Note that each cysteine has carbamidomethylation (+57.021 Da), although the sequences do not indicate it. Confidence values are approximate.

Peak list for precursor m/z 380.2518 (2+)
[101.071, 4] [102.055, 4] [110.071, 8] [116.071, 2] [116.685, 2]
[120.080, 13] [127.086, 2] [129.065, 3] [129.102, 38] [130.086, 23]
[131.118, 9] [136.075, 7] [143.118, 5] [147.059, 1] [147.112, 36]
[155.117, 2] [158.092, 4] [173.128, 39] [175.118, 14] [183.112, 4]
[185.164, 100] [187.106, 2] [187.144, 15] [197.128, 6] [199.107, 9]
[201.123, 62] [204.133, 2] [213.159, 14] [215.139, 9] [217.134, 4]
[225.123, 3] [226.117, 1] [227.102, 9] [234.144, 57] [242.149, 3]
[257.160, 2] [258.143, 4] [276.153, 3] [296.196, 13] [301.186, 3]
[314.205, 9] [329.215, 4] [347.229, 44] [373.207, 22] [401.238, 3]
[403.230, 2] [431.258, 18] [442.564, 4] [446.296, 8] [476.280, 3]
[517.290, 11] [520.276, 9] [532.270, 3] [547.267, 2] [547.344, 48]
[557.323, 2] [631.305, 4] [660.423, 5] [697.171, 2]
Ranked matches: {"VITVLSK": "99%"}
PTMs: none; Error: -1.5 ppm; Bond coverage: 6 of 6; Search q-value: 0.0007; From protein: AB hydrolase-1 domain-containing protein (HMPREF9195_00443, A0AA87TH86); Precursor neutral mass: 758.489 Da; Residues the ladder does not order: none
Marked peaks:
m/z 129.102: y(1)-H2O
m/z 130.086: y(1)-NH3
m/z 147.112: y(1)
m/z 173.128: int TV-CO
m/z 183.112: int TV-H2O
m/z 185.164: a(2)
m/z 201.123: int TV
m/z 213.159: b(2)
m/z 215.139: y(4)-NH3²⁺
m/z 234.144: y(2)
m/z 296.196: b(3)-H2O
m/z 314.205: b(3)
m/z 329.215: y(3)-H2O
m/z 347.229: y(3)
m/z 401.238: int TVLS
m/z 446.296: y(4)
m/z 547.344: y(5)
m/z 660.423: y(6)

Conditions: The sample: material: cell pellet. enzyme=trypsin. Source instrument: Q Exactive.